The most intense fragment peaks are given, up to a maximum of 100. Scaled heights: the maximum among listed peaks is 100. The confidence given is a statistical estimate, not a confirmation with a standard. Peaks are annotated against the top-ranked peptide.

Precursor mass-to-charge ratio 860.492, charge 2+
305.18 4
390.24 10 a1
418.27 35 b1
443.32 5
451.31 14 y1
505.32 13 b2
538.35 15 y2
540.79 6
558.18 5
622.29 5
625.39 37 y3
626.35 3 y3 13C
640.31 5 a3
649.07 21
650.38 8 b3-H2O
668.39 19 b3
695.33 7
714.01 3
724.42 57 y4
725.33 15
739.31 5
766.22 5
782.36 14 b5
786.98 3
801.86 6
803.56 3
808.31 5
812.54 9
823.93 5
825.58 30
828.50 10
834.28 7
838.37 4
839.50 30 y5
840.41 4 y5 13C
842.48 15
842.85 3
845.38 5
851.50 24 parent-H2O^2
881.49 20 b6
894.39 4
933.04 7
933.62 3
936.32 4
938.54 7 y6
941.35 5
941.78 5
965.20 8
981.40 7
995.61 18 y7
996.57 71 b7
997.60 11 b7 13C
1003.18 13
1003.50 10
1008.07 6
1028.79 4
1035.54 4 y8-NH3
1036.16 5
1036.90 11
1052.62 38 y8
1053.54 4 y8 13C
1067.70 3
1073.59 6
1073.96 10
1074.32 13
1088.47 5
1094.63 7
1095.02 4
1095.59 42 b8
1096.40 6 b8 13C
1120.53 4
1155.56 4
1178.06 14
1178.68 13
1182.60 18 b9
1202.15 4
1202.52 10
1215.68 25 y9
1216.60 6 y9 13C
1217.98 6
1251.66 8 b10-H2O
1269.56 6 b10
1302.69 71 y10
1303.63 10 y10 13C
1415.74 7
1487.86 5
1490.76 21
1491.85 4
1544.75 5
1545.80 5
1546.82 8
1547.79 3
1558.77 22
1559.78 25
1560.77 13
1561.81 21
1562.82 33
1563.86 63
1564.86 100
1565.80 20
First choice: (+304.21)-LSYGGVDVSSK(+304.21)
Estimated confidence: confident, 99%
PTMs: a TMTpro tag on the N-terminus and a TMTpro tag on K11 | Elemental formula: C64[13C]14H128N14[15N]4O24 | Matched intensity: 47% | Cleavages seen: 10 of 10 | Organism: Streptomyces formicae | Neutral mass: 1718.969 Da

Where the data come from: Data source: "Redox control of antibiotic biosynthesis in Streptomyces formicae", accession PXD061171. The sample was taken from Streptomyces formicae. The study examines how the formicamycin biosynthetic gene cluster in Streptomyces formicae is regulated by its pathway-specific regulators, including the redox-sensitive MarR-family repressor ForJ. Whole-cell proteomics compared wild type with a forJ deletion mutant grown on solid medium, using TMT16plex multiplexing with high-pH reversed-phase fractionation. The digestion used trypsin. Acquisition details: instrument Orbitrap Eclipse, fragmentation CID. Fragment tolerance: 0.5 m/z.